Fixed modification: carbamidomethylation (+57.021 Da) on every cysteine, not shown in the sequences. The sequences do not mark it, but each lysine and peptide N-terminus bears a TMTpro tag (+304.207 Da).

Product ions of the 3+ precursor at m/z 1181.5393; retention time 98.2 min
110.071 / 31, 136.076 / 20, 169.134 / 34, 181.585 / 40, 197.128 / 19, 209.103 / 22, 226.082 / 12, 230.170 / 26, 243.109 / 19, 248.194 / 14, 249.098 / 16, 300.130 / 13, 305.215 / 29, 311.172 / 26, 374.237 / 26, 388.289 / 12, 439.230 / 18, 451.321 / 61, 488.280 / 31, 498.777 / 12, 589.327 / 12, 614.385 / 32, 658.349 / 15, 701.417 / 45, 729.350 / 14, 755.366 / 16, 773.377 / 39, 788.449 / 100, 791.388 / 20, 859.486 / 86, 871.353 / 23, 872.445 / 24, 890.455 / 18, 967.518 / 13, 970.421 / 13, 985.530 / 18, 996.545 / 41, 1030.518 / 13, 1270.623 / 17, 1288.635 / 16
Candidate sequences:
#1 S[Phospho]NTSDVLS[Phospho]SEPVNQGFYEQHASSYK	30%
#2 S[Phospho]NTSDVLSSEPVNQGFY[Phospho]EQHASSYK	25%
#3 S[Phospho]NTSDVLSS[Phospho]EPVNQGFYEQHASSYK	20%
#4 S[Phospho]NTS[Phospho]DVLSSEPVNQGFYEQHASSYK	5%
The fragments leave the site open.
Annotation, assuming the first:
m/z 110.071: imm H
m/z 136.076: imm Y
m/z 169.134: int. PV-CO
m/z 197.128: int. PV
m/z 209.103: int. HA
m/z 243.109: int. NQ
m/z 300.130: int. NQG
m/z 305.215: tag ion
m/z 311.172: int. PVN
m/z 439.230: int. PVNQ
m/z 451.321: y1
m/z 488.280: b2-H3PO4
m/z 498.777: y6++
m/z 589.327: b3-H3PO4
m/z 614.385: y2
m/z 701.417: y3
m/z 788.449: y4
m/z 791.388: b5-H3PO4
m/z 859.486: y5
m/z 871.353: b5-H2O
m/z 890.455: b6-H3PO4
m/z 970.421: b6-H2O
m/z 996.545: y6

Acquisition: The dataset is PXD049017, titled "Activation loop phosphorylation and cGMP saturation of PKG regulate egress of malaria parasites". The sample originates from Plasmodium falciparum 3D7. Recorded for this sample: strain: 3D7; material: schizonts; treatment: compound 2 for 2 h then washout for 15 min; extract: phosphopeptides (SMOAC TiO2 and Fe-NTA), high pH reversed-phase fraction; tmt mix: PKG-GFP control, pkg T695A and pkg T695E lines (rapamycin treated), 3 biological x 2 technical replicates; fraction: 4. Proteins were digested with trypsin. Spectra were acquired by HCD fragmentation; the instrument was Orbitrap Eclipse.